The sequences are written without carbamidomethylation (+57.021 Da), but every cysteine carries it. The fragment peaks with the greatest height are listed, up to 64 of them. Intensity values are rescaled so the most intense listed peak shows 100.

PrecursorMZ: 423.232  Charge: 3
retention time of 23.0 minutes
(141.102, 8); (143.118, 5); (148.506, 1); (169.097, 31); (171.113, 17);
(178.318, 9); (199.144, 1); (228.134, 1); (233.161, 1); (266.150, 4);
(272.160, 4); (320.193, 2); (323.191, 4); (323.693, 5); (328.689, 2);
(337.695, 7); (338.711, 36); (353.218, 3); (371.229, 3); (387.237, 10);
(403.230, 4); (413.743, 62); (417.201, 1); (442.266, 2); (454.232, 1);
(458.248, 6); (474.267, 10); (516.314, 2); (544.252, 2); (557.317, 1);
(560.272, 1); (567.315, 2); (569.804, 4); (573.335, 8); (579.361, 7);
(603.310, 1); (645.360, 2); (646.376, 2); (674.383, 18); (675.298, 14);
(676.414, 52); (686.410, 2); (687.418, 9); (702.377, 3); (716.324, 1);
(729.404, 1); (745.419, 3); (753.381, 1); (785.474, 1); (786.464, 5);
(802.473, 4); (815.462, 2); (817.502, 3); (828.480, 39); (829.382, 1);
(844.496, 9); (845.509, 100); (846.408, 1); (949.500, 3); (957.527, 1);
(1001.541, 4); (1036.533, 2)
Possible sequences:
#1 KSSVPEGLWHK (90%)
Modifications: none
Elemental formula: C58H90N16O16
Backbone bonds with an ion: 8 of 10
Neutral mass: 1266.674 Da
Stretches of unproven order: K1-S2, V4-P5
Fragment ions:
454.232	z3+
567.315	z4+
753.381	z6+
949.500	z8+
1036.533	z9+
233.161	c2+
320.193	c3+
516.314	c5+
645.360	c6+
702.377	c7+
815.462	c8+
1001.541	c9+
569.804	c10++

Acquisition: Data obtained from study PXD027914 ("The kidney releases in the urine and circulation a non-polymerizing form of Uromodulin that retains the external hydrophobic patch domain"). Sample conditions: organism: Homo sapiens; method: Orbitrap Fusion Lumos, trypsin digest, EThcD. Digested with trypsin. Fragmentation | EThcD.